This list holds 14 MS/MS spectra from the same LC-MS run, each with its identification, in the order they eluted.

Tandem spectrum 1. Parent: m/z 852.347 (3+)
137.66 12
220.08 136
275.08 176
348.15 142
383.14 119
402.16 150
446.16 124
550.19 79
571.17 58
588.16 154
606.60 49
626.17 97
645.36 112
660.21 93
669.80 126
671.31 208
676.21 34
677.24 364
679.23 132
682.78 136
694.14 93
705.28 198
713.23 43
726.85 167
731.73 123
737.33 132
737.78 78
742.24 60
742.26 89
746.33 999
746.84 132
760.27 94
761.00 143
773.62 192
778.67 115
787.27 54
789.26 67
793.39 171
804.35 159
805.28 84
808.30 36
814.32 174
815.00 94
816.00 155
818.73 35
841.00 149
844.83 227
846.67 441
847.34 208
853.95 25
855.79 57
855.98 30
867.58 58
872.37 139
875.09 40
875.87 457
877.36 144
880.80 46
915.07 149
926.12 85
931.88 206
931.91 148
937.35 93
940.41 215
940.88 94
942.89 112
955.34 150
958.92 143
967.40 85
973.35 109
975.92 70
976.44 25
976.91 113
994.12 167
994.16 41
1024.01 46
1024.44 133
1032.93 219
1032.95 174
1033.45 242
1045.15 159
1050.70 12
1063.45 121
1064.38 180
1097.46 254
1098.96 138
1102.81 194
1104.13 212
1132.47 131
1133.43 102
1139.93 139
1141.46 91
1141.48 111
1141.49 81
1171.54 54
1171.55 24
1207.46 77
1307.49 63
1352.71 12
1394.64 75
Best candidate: GGC(cam)SENAEC(cam)VPGSLGTHHC(cam)TC(cam)HK
ID confidence: probable, 90%
Also possible: none in contention
PTMs: carbamidomethylation on C3, carbamidomethylation on C9, carbamidomethylation on C19 and carbamidomethylation on C21; Explained intensity: 32%; Cleavages seen: 8 of 22
Assignments: b3 = 275.08; y5 = 705.28; y13-H2O(2+) = 737.33; y13(2+) = 746.33; b8-H2O = 787.27; b8 = 805.28; precursor-NH3(3+) = 846.67; y15(2+) = 875.87; y16-NH3(2+) = 931.88; y16(2+) = 940.41; y17-NH3(2+) = 967.40; y17(2+) = 975.92; y18-NH3(2+) = 1024.44; y18(2+) = 1032.95; y18(2+) iso1 = 1033.45; b10 = 1064.38; y19(2+) = 1097.46; y20-NH3(2+) = 1132.47

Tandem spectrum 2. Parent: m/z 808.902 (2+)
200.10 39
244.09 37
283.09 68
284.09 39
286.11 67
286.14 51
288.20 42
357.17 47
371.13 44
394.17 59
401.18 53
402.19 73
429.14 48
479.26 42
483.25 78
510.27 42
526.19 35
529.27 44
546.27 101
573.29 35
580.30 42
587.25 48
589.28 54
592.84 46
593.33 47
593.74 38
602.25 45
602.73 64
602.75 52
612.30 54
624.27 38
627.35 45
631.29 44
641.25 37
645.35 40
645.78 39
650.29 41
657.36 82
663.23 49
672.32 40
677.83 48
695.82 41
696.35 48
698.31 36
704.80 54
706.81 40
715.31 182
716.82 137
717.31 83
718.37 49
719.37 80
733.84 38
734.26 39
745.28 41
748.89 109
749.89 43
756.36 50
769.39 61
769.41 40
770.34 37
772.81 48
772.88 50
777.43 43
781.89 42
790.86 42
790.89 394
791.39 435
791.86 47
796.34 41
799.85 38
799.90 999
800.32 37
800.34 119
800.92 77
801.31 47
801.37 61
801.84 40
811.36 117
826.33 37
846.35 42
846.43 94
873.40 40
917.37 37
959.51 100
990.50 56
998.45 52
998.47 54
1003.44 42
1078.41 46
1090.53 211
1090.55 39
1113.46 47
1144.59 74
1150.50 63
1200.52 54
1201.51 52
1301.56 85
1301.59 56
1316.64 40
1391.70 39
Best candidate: AAGTDGNALQDQQLSK
ID confidence: probable, 90%
Also possible: none in contention
PTMs: none; Explained intensity: 20%; Cleavages seen: 6 of 15
Assignments: b3 = 200.10; b8-NH3 = 641.25; y6 = 718.37; precursor-H2O(2+) = 799.90; y7 = 846.43; y8 = 959.51; y10 = 1144.59; y12 = 1316.64
Probable second peptide in the scan: ADGATSDDLDLHDDR [z=2] - b3 = 244.09; y6 = 770.34; b9 = 846.35; y8 = 998.45; y11 = 1301.56

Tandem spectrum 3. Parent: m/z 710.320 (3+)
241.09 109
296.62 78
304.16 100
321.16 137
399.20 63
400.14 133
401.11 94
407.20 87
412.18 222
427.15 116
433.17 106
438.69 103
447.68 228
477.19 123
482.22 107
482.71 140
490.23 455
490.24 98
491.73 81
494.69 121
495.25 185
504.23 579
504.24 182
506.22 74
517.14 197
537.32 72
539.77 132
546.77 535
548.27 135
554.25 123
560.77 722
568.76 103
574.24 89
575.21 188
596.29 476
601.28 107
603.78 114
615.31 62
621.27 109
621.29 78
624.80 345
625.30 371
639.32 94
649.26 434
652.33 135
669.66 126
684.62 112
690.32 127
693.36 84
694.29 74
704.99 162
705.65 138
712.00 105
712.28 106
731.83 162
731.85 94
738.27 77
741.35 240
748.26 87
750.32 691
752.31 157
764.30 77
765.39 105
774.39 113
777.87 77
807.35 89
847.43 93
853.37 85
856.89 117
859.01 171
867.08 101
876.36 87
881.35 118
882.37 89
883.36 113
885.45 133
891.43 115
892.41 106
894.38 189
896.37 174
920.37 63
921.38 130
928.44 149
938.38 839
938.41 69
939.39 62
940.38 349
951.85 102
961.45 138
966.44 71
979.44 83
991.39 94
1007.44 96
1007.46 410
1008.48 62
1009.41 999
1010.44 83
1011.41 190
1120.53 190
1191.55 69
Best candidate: GVMMHHSNLIAGMTGQC(cam)ER
ID confidence: confident, 99%
Also possible: none in contention
PTMs: carbamidomethylation on C17; Explained intensity: 44%; Cleavages seen: 9 of 18
Assignments: y4(2+) = 296.62; y2 = 304.16; b8-H2O(2+) = 438.69; b8(2+) = 447.68; b9(2+) = 504.23; b10(2+) = 560.77; y4-H2O = 574.24; y4-NH3 = 575.21; b11(2+) = 596.29; b12(2+) = 624.80; b12(2+) iso1 = 625.30; y5 = 649.26; b13(2+) = 690.32; b14-H2O(2+) = 731.85; y6 = 750.32; b8-H2O = 876.36; y7 = 881.35; b8 = 894.38; y8-H2O = 920.37; y8 = 938.38; y9-H2O = 991.39; b9 = 1007.46; y9 = 1009.41; b10 = 1120.53; b11 = 1191.55

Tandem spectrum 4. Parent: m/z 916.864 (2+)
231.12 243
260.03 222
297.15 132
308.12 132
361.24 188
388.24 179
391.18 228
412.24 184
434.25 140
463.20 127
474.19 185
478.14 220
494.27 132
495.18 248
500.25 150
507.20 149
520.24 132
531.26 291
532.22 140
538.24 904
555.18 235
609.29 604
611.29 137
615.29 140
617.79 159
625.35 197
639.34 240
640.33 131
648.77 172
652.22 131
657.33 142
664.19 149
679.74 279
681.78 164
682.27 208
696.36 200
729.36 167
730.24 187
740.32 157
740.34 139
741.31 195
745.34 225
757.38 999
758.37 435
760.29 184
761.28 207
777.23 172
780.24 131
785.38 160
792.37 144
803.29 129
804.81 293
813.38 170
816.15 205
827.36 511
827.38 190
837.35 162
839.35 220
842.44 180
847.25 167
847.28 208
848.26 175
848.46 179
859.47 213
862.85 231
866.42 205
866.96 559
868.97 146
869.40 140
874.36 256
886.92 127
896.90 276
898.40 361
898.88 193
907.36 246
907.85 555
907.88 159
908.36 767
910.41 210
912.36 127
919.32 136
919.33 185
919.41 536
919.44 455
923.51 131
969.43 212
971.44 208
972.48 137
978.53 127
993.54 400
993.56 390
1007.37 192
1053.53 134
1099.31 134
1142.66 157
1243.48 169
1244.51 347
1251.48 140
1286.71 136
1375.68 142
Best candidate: QVSC(cam)DNC(cam)AASMAFEDK
ID confidence: confident, 99%
Also possible: none in contention
PTMs: carbamidomethylation on C4 and carbamidomethylation on C7; Explained intensity: 21%; Cleavages seen: 8 of 15
Assignments: b3-H2O = 297.15; y3 = 391.18; y4-H2O = 520.24; y4 = 538.24; y5 = 609.29; y6 = 740.32; y14(2+) = 803.29; y7 = 827.36; b7-NH3 = 847.28; y8 = 898.40; precursor-H2O(2+) = 907.85; precursor-NH3(2+) = 908.36; y9 = 969.43

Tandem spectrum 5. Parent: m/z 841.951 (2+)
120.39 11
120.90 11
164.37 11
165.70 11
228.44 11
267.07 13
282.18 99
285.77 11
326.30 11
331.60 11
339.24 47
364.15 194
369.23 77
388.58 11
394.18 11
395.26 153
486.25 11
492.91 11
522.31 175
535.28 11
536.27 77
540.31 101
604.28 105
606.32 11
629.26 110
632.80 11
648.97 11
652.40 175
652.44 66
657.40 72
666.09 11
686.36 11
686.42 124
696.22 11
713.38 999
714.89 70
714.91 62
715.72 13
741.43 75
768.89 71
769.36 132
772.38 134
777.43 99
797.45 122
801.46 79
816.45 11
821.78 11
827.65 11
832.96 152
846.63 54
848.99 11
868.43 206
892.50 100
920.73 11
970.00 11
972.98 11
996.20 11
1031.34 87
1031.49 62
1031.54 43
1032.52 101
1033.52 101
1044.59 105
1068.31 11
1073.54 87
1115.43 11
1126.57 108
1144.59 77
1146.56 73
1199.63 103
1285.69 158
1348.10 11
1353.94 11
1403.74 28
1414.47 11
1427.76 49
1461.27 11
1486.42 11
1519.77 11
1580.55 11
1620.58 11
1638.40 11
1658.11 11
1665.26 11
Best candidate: EKPLALYVFSHNHK
ID confidence: confident, 99%
Also possible: none in contention
PTMs: none; Explained intensity: 49%; Cleavages seen: 9 of 13
Assignments: int. PLA = 282.18; int. KPL = 339.24; y4 = 535.28; y5-H2O = 604.28; b6 = 652.40; y12(2+) = 713.38; b13(2+) = 768.89; y6 = 769.36; y13(2+) = 777.43; b7-H2O = 797.45; precursor-H2O(2+) = 832.96; y7 = 868.43; y8 = 1031.49; b9-NH3 = 1044.59; y9-H2O = 1126.57; y9 = 1144.59; b11 = 1285.69; b13-NH3 = 1519.77

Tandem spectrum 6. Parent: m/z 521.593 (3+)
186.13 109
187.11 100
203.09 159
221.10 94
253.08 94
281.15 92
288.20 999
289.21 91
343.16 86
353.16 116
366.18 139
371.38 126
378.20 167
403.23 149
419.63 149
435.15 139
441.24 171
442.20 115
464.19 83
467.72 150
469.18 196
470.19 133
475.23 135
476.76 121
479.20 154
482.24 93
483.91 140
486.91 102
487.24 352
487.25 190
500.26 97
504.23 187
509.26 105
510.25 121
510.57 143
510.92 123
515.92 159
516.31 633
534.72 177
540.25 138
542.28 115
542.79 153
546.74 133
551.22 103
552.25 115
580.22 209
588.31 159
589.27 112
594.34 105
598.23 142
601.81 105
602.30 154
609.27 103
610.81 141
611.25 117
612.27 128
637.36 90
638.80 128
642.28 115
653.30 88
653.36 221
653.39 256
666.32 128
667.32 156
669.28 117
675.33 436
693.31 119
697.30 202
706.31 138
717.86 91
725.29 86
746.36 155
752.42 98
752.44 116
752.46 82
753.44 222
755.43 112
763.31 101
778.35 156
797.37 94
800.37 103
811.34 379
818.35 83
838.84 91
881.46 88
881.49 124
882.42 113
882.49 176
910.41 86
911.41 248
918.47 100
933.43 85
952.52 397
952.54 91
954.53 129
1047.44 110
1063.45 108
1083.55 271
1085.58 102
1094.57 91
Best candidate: NVEHMAEVHIDIR
ID confidence: confident, 99%
Also possible: none in contention
PTMs: none; Explained intensity: 34%; Cleavages seen: 10 of 12
Assignments: a2 = 186.13; y2 = 288.20; b3 = 343.16; y3 = 403.23; y7(2+) = 441.24; y8(2+) = 476.76; precursor-NH3(3+) = 515.92; y4 = 516.31; y9(2+) = 542.28; y10-H2O(2+) = 601.81; y10-NH3(2+) = 602.30; y10(2+) = 610.81; b5 = 611.25; y5 = 653.36; y11-H2O(2+) = 666.32; y11(2+) = 675.33; y6 = 752.44; b7 = 811.34; y7 = 881.49; b8 = 910.41; y8 = 952.52; y9 = 1083.55

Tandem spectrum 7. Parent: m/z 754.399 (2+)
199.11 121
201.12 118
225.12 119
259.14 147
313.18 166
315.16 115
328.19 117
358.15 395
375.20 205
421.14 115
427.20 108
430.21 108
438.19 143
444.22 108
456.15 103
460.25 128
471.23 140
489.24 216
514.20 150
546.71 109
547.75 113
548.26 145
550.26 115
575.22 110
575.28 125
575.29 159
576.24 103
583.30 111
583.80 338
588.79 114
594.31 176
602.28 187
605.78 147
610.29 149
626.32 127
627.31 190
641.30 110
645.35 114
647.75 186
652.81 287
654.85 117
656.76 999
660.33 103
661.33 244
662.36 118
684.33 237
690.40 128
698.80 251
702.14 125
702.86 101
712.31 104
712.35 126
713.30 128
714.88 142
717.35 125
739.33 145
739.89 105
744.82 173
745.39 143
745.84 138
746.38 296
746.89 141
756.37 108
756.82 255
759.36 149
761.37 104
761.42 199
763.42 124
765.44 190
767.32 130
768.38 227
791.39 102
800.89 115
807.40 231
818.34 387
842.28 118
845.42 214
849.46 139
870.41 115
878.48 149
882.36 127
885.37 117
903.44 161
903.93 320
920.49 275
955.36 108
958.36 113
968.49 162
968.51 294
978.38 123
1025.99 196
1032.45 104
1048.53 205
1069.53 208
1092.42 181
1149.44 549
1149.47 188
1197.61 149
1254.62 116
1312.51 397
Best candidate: SPKFQLFGSPSGQK
ID confidence: probable, 90%
Also possible: none in contention
PTMs: none; Explained intensity: 9%; Cleavages seen: 6 of 13
Assignments: b3 = 313.18; y3-NH3 = 315.16; b4 = 460.25; y7 = 660.33; y12(2+) = 662.36; precursor-H2O(2+) = 745.39; y8 = 807.40; y9-NH3 = 903.44; y9 = 920.49; y10 = 1048.53

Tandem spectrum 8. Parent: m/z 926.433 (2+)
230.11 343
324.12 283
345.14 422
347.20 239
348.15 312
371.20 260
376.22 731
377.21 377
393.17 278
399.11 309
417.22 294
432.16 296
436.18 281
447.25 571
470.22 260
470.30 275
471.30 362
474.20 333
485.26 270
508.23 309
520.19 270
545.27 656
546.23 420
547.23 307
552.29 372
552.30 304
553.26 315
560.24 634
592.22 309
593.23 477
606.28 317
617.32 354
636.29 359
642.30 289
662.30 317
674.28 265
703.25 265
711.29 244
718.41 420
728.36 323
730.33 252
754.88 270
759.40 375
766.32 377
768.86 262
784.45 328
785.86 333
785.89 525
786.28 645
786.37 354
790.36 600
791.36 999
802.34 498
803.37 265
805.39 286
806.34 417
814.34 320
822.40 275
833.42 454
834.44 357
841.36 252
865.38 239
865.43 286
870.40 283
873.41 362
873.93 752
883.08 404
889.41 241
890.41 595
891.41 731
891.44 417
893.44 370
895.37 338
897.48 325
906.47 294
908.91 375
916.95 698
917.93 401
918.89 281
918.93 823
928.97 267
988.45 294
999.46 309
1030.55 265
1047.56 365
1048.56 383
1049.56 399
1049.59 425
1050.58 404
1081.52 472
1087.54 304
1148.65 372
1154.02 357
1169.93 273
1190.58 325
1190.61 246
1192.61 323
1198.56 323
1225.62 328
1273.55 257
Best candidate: SGSSIMVEVATGPSDSATR
ID confidence: probable, 90%
Also possible: none in contention
PTMs: none; Explained intensity: 15%; Cleavages seen: 7 of 18
Assignments: y3 = 347.20; y6 = 636.29; y8 = 790.36; b8 = 791.36; y9-H2O = 873.41; y18-H2O(2+) = 873.93; b9 = 890.41; y9 = 891.41; precursor-NH3(2+) = 917.93; y12 = 1190.58; b13-H2O = 1198.56
Probable second peptide in the scan: DQTDDQVTIDSALATQK [z=2] - b3 = 345.14; y3 = 376.22; y4 = 447.25; b6 = 703.25; y7 = 718.41; y10 = 1047.56

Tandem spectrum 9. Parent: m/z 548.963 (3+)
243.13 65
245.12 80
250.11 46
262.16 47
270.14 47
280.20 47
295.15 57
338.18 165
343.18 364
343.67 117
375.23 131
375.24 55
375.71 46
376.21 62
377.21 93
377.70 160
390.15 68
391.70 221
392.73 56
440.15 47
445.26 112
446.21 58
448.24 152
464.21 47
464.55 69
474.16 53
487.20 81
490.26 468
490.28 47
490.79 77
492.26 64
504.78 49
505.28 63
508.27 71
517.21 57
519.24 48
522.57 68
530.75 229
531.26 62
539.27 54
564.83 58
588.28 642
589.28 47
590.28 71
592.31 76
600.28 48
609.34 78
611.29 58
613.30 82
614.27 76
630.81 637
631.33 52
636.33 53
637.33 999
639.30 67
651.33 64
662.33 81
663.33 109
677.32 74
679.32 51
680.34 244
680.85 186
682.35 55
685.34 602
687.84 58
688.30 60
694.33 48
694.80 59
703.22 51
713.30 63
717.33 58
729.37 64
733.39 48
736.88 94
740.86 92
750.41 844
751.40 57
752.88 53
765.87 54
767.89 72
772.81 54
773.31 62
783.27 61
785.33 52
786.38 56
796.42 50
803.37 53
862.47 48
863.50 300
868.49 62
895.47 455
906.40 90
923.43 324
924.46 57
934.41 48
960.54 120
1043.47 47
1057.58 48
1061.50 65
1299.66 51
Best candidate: VVHHDPPLLFDLSR
ID confidence: confident, 99%
Also possible: none in contention
PTMs: none; Explained intensity: 45%; Cleavages seen: 7 of 13
Assignments: y2-NH3 = 245.12; b6(2+) = 343.18; y3 = 375.24; y6(2+) = 375.71; b7(2+) = 391.70; b8(2+) = 448.24; y4 = 490.26; b9(2+) = 504.78; b5 = 588.28; y5 = 637.33; b6 = 685.34; y6-NH3 = 733.39; y6 = 750.41; y7 = 863.50; b8 = 895.47; y8 = 960.54; y9 = 1057.58

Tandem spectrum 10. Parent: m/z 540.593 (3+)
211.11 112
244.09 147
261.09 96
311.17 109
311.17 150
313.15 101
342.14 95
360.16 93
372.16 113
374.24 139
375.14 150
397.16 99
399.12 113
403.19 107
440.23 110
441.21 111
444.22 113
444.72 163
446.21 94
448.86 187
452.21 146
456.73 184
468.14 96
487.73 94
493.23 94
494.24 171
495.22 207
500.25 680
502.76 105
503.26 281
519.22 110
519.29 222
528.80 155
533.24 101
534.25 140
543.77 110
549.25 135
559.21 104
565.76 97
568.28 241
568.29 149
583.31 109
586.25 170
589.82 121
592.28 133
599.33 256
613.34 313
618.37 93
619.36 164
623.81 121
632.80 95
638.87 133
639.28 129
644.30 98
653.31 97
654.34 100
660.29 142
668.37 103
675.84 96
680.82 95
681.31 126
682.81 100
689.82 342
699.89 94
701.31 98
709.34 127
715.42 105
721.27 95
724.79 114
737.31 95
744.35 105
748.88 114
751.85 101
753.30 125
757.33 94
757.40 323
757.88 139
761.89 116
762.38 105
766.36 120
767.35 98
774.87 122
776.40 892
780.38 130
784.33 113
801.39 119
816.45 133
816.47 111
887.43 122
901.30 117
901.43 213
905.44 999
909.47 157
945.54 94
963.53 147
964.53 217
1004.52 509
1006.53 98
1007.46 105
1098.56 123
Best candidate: AGLNEMVEYITHSR
ID confidence: confident, 99%
Also possible: none in contention
PTMs: none; Explained intensity: 31%; Cleavages seen: 9 of 13
Assignments: y7-H2O(2+) = 444.22; y4 = 500.25; y8(2+) = 502.76; y9(2+) = 568.28; y5 = 613.34; y10(2+) = 632.80; y11-H2O(2+) = 680.82; y11-NH3(2+) = 681.31; y11(2+) = 689.82; y13-NH3(2+) = 766.36; y13(2+) = 774.87; y6 = 776.40; y7-H2O = 887.43; y7 = 905.44; y8 = 1004.52

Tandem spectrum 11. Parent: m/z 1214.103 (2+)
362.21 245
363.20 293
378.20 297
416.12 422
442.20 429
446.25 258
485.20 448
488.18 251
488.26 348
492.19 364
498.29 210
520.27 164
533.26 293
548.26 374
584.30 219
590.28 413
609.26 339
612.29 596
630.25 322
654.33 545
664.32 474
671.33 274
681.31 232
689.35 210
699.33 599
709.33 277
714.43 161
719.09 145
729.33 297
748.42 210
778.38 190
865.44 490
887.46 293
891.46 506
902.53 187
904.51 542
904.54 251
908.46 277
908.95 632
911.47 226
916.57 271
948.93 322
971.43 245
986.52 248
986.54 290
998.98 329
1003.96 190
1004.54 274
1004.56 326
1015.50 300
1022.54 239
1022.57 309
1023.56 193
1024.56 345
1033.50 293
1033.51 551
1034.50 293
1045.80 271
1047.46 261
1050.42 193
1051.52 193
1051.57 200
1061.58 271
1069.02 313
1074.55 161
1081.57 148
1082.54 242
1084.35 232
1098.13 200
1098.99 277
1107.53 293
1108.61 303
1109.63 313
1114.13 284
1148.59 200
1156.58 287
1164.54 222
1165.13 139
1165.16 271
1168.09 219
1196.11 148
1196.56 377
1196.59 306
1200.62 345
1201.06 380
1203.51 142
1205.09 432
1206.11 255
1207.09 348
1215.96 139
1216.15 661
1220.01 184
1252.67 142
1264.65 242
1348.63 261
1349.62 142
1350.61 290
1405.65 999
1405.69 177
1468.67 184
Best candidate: TLFYSSPLLGPSSTSEAVGSSSPR
ID confidence: probable, 90%
Also possible: none in contention
PTMs: none; Explained intensity: 24%; Cleavages seen: 9 of 23
Assignments: b3 = 362.21; int. FYSS = 485.20; y5 = 533.26; a5 = 584.30; y6 = 590.28; b5 = 612.29; b6-H2O = 681.31; y7 = 689.35; b6 = 699.33; b7-H2O = 778.38; b8-H2O = 891.46; y19(2+) = 908.46; b9-H2O = 1004.54; b9 = 1022.57; y21(2+) = 1033.50; b10-H2O = 1061.58; y12 = 1164.54; precursor-H2O(2+) = 1205.09; y14 = 1348.63; y15 = 1405.65

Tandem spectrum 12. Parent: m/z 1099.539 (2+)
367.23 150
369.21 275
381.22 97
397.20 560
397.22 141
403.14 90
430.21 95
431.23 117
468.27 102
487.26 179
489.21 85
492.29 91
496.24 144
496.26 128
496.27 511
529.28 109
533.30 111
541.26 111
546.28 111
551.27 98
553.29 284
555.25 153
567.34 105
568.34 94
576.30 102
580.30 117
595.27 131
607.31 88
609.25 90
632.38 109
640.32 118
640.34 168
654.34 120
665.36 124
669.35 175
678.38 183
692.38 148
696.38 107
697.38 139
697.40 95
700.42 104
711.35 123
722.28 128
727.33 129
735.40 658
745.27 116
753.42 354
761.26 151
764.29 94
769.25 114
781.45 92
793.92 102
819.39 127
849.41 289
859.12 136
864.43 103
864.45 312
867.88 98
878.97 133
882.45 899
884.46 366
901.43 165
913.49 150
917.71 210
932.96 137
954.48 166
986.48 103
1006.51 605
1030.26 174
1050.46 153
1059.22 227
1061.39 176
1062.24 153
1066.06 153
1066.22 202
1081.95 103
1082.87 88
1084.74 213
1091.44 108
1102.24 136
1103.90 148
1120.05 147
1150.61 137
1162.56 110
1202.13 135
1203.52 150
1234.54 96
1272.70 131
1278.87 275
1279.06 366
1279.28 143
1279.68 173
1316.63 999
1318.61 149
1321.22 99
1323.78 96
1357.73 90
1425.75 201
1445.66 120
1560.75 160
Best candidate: ADPIVGSLEPGIYAGYFDWK
ID confidence: probable, 90%
Also possible: none in contention
PTMs: none; Explained intensity: 36%; Cleavages seen: 9 of 19
Assignments: int. PIVG = 367.23; a4 = 369.21; b4 = 397.20; y3-H2O = 430.21; b5 = 496.27; b6 = 553.29; int. PIVGSL = 567.34; y4 = 595.27; b7 = 640.34; b8-H2O = 735.40; b8 = 753.42; b9-H2O = 864.45; b9 = 882.45; y16(2+) = 901.43; y18(2+) = 1006.51; y9 = 1162.56; y11 = 1316.63; y12 = 1445.66

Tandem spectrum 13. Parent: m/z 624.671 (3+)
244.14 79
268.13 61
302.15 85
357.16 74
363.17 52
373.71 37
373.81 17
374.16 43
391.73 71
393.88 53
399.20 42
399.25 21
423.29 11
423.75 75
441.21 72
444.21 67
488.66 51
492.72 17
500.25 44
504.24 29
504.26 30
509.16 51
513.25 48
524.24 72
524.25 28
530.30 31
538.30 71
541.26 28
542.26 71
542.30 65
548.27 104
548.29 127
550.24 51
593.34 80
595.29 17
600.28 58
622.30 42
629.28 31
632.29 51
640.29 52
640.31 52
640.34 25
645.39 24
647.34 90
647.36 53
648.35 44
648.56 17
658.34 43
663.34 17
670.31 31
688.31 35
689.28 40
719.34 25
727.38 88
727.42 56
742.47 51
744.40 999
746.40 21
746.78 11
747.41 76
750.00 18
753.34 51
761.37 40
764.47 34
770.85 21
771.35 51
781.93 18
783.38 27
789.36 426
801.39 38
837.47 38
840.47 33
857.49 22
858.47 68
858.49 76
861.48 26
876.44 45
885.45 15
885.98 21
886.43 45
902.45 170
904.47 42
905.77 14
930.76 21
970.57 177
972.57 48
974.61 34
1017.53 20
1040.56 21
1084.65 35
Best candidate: ITMSAPGMILLPVIMER
ID confidence: confident, 99%
Also possible: none in contention
PTMs: none; Explained intensity: 41%; Cleavages seen: 8 of 16
Assignments: b5 = 504.26; y4 = 548.29; b7-H2O = 640.31; y5 = 647.36; b7 = 658.34; y6-NH3 = 727.38; y6 = 744.40; b8-H2O = 771.35; b8 = 789.36; y7-NH3 = 840.47; y7 = 857.49; b9 = 902.45; y8 = 970.57

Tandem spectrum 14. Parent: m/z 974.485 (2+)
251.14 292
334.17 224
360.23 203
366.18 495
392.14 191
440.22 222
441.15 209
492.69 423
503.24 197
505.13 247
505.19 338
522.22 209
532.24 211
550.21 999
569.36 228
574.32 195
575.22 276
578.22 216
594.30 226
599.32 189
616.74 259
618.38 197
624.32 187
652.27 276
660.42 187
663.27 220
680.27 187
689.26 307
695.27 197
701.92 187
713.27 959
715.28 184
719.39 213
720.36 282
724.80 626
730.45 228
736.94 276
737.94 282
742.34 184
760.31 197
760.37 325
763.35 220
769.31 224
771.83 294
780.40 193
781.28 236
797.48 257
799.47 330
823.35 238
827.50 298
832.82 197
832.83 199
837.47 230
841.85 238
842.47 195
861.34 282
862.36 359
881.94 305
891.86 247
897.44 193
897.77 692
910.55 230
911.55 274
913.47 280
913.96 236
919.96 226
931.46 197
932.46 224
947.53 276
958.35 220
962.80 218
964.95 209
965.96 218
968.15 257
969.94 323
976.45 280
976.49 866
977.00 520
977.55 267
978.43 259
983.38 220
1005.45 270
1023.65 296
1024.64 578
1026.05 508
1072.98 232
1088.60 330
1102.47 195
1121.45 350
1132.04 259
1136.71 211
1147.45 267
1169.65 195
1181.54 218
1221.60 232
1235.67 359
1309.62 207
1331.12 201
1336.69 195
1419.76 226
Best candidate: DAEYAYFNFPELLSLR
ID confidence: probable, 90%
Also possible: none in contention
PTMs: none; Explained intensity: 14%; Cleavages seen: 5 of 15
Assignments: b5 = 550.21; b6-H2O = 695.27; b6 = 713.27; y6 = 730.45; y7 = 827.50; precursor-NH3(2+) = 965.96; y9 = 1088.60; b9 = 1121.45; y10 = 1235.67

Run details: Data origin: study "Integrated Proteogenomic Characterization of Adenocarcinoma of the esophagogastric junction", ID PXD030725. The analysed material came from Homo sapiens. Sample details: material: esophagogastric junction tissue. The protease used was trypsin. Spectrometer: autoflex.